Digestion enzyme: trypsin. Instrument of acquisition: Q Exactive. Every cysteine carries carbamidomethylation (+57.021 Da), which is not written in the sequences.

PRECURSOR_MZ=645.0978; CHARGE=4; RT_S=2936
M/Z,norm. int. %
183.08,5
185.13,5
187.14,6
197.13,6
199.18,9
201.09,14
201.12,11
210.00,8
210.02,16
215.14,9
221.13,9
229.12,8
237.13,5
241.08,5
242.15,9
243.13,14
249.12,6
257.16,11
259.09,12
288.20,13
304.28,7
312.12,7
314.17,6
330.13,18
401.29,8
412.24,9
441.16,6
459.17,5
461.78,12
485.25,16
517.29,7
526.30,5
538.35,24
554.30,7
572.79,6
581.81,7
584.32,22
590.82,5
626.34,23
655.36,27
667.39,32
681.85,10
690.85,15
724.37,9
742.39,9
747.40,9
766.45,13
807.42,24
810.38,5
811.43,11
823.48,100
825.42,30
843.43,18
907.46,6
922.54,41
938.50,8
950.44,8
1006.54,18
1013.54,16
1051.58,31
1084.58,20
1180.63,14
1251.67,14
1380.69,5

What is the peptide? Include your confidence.
TFVHVASTIGALEAEEVGVEHLLR
ID confidence: near certain

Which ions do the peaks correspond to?
* 183.08 = int. EA-H2O
* 185.13 = int. AL
* 187.14 = int. TI-CO
* 197.13 = int. TI-H2O
* 201.09 = int. EA
* 201.12 = int. EV-CO
* 215.14 = int. TI
* 221.13 = a2
* 229.12 = int. EV
* 237.13 = int. VH
* 241.08 = int. EE-H2O
* 242.15 = int. IGA
* 243.13 = b4++
* 249.12 = b2
* 259.09 = int. EE
* 288.20 = y2
* 312.12 = int. EAE-H2O
* 314.17 = int. ALE
* 330.13 = int. EAE
* 401.29 = y3
* 412.24 = y7++
* 459.17 = int. EAEE
* 461.78 = y8++
* 485.25 = b4
* 517.29 = y9-H2O++
* 526.30 = y9++
* 538.35 = y4
* 581.81 = y10-H2O++
* 584.32 = b5
* 590.82 = y10++
* 626.34 = y11++
* 655.36 = b6
* 667.39 = y5
* 681.85 = y12-H2O++
* 690.85 = y12++
* 724.37 = b7-H2O
* 742.39 = b7
* 747.40 = y13++
* 766.45 = y6
* 811.43 = y15++
* 823.48 = y7
* 825.42 = b8-H2O
* 843.43 = b8
* 922.54 = y8
* 938.50 = b9-H2O
* 1013.54 = b10
* 1051.58 = y9
* 1084.58 = b11
* 1180.63 = y10
* 1251.67 = y11
* 1380.69 = y12

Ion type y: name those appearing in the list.
y2, y3, y4, y5, y6, y7, y8, y9, y10, y11, y12, y13 and y15.

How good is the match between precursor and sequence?
The calculated m/z comes out at 645.0972, for an error of +0.9 ppm.

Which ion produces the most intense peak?
For m/z 823.48, the assignment is y7: the last 7 residues (GVEHLLR), charge 1+.

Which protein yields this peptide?
Mov34/MPN/PAD-1 family protein (TGGT1_269250, A0A125YH11), residues 179 to 202.